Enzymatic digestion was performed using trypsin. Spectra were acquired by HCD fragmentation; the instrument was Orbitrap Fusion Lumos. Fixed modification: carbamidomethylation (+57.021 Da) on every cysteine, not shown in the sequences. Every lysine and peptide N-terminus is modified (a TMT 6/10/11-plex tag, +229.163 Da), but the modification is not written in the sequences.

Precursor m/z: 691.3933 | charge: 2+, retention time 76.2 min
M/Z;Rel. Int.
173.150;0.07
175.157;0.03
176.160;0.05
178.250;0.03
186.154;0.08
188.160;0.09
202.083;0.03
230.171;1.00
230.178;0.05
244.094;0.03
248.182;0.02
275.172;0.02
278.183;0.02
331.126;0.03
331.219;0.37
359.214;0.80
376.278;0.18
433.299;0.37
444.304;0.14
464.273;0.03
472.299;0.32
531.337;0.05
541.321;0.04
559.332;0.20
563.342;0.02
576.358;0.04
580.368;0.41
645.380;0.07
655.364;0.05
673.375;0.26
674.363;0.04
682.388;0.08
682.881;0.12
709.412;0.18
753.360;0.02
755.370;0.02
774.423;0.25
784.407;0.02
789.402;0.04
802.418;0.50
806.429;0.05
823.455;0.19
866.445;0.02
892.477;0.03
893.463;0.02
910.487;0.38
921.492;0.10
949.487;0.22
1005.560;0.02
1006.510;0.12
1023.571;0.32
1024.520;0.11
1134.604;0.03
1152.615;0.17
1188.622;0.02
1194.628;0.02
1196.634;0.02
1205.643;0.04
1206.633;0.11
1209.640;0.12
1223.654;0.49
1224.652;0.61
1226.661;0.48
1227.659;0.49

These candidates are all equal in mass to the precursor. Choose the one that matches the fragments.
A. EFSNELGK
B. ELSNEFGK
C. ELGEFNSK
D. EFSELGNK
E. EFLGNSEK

Candidate B.

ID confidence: near certain, 99%
Peak annotations: 202.083 is SN internal, 230.171 is cleaved tag, 244.094 is NE internal, 331.126 is SNE internal, 331.219 is a(1), 359.214 is b(1), 376.278 is y(1), 433.299 is y(2), 444.304 is a(2), 472.299 is b(2), 531.337 is a(3), 541.321 is b(3)-H2O, 559.332 is b(3), 563.342 is y(3)-NH3, 580.368 is y(3), 645.380 is a(4), 655.364 is b(4)-H2O, 673.375 is b(4), 682.388 is precursor-H2O(2+), 682.881 is precursor-NH3(2+), 709.412 is y(4), 774.423 is a(5), 784.407 is b(5)-H2O, 802.418 is b(5), 806.429 is y(5)-NH3, 823.455 is y(5), 892.477 is y(6)-H2O, 893.463 is y(6)-NH3, 910.487 is y(6), 921.492 is a(6), 949.487 is b(6), 1005.560 is y(7)-H2O, 1006.510 is b(7), 1023.571 is y(7)